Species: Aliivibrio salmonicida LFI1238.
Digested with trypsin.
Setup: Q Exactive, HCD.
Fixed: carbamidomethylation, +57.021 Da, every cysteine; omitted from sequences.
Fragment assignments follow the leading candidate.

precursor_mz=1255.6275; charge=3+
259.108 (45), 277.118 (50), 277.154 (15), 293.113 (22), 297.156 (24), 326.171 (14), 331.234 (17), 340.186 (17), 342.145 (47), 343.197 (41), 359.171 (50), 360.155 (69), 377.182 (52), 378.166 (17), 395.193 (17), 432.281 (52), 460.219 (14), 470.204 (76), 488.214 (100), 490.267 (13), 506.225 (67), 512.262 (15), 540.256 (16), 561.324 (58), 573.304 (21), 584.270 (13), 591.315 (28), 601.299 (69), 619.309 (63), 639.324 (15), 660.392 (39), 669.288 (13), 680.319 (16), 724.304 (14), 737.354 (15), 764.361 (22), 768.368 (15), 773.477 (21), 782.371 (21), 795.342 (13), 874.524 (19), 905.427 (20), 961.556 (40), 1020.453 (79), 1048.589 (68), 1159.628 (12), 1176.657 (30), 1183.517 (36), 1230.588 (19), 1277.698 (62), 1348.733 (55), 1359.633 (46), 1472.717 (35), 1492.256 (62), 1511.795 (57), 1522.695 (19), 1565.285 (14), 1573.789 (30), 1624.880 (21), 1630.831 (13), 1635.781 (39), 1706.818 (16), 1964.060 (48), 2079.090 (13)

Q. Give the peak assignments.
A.
m/z 331.234: y3
m/z 432.281: y4
m/z 561.324: y5
m/z 660.392: y6
m/z 773.477: y7
m/z 874.524: y8
m/z 961.556: y9
m/z 1048.589: y10
m/z 1176.657: y11
m/z 1277.698: y12
m/z 1348.733: y13
m/z 1511.795: y14
m/z 1624.880: y15
m/z 1964.060: y18
m/z 2079.090: y19
m/z 1492.256: y27^2
m/z 1573.789: y28^2
m/z 277.118: b2
m/z 378.166: b3
m/z 506.225: b4
m/z 619.309: b5
m/z 782.371: b6
m/z 1159.628: y11-NH3
m/z 1565.285: y28-NH3^2
m/z 259.108: b2-H2O
m/z 360.155: b3-H2O
m/z 488.214: b4-H2O
m/z 601.299: b5-H2O
m/z 764.361: b6-H2O
m/z 591.315: a5
m/z 277.154: int. IY
m/z 297.156: int. PQA
m/z 326.171: int. DPL
m/z 340.186: int. PLE
m/z 343.197: int. TQI
m/z 359.171: int. FTQ-H2O
m/z 377.182: int. FTQ
m/z 460.219: int. YPQA
m/z 490.267: int. FTQI
m/z 540.256: int. PQAGW
m/z 639.324: int. PQAGWV

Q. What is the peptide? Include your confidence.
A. EFTQIYPQAGWVEHDPLEIYATQSSTLVETLAK
Match confidence: 0.99

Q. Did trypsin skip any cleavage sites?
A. No site was missed.

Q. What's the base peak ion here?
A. What appears at m/z 488.214 is b4-H2O, namely the first 4 residues (EFTQ), charge 1+ after loss of water.

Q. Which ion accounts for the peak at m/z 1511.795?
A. The peak at m/z 1511.795 is assigned to y14, which represents the last 14 residues (YATQSSTLVETLAK), charge 1+.

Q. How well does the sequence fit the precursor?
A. From the calculated m/z, 1255.6280, an error of -0.4 ppm follows.